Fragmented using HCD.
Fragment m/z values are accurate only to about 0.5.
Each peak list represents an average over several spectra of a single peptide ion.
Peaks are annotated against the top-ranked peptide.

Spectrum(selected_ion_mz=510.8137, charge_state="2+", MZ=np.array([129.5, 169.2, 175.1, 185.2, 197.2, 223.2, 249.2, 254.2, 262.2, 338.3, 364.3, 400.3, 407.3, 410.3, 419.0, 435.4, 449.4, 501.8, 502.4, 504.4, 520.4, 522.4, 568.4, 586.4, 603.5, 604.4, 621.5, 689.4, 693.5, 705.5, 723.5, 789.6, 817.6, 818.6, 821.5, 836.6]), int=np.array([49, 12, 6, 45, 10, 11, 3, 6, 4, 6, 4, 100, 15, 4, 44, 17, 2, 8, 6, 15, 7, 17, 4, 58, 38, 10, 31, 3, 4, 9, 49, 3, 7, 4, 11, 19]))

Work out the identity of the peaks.
- y4+, 400.3
- y6+ +SV, 586.4
- y7+ +H, 723.5
- y8+ +L, 836.6
- y8++, 419.0
- b2+ +AL, 185.2
- b4+ +LH, 435.4
- b5+ +S, 522.4
- b6+ +V, 621.5
- b8+ +PV, 817.6
- y6-H2O+, 568.4
- y7-H2O+, 705.5
- b5-H2O+, 504.4
- b6-H2O+, 603.5
- a4+, 407.3
- a8+, 789.6
- b6-H2O+ isotope, 604.4

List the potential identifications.
ALLHSVPVGK, probability 99%

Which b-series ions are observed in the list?
b2, b4, b5, b6 and b8.

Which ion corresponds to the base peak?
m/z 400.3 is assigned as y4+, that is, the last 4 residues (PVGK), charge 1+.

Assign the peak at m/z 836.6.
Ion: y8+. m/z: 836.6. Corresponds to the last 8 residues (LHSVPVGK), charge 1+.

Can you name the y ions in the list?
y4, y6, y7 and y8.